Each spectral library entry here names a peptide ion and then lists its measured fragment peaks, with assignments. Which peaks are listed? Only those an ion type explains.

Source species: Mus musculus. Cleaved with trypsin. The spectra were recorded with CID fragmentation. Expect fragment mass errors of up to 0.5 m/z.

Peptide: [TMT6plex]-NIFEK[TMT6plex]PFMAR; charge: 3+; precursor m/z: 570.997
175.17 8 y1
344.29 14 b1
429.31 5 a2
457.37 11 b2
489.90 54 y6++
536.90 7 b5-H2O++
545.79 93 b5++
554.42 10 y7++
565.25 40 precursor-H2O+++
604.34 11 b3
621.34 17 y5
627.90 31 y8++
667.99 36 b7++
684.39 29 y9++
733.44 100 b4 or b8++
768.90 67 b9++
Assignment confidence: 99%

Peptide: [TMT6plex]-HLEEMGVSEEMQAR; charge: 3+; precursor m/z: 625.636
246.13 6 y2
369.72 12 b4++
374.31 18 y3
425.79 9 y7++
435.29 10 b5++
463.76 75 b6++
505.30 21 y4
513.36 59 b7++
556.86 32 b8++
609.60 15 b3
612.34 33 b9-H2O++
619.75 22 precursor-H2O+++
634.41 21 y5
685.87 44 b10++
738.42 9 b4
751.35 25 b11++
763.27 25 y6
815.37 38 b12++
850.57 100 y7
869.45 8 b5
926.57 20 b6
949.41 7 y8
1006.58 8 y9
1025.55 13 b7
Assignment confidence: 99%